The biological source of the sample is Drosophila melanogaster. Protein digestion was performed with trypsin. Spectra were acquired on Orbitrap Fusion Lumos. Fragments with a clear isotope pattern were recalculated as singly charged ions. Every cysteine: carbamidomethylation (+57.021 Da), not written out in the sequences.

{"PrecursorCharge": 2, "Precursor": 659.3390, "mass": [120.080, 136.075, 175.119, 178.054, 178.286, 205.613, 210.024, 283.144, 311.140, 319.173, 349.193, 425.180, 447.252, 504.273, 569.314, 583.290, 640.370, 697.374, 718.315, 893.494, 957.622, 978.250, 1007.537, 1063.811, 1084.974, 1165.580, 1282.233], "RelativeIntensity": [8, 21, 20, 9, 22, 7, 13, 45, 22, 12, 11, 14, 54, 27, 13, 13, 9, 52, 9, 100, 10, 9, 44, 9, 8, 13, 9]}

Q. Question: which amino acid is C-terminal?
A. It is arginine (R).

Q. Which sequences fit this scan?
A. YFNPVGAHISGR, probability 99%

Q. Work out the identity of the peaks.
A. [(120.080, "immonium F"), (136.075, "immonium Y"), (175.119, "y1"), (283.144, "a2"), (311.140, "b2"), (319.173, "y3"), (349.193, "y7²⁺"), (425.180, "b3"), (447.252, "y9²⁺"), (504.273, "y10²⁺"), (569.314, "y5"), (697.374, "y7"), (893.494, "y9"), (1007.537, "y10")]

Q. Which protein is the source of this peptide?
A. UDP-glucose 4-epimerase (Gale, Q9W0P5), residues 186 to 197.

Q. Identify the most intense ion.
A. The ion y9 accounts for m/z 893.494: the last 9 residues (PVGAHISGR), charge 1+.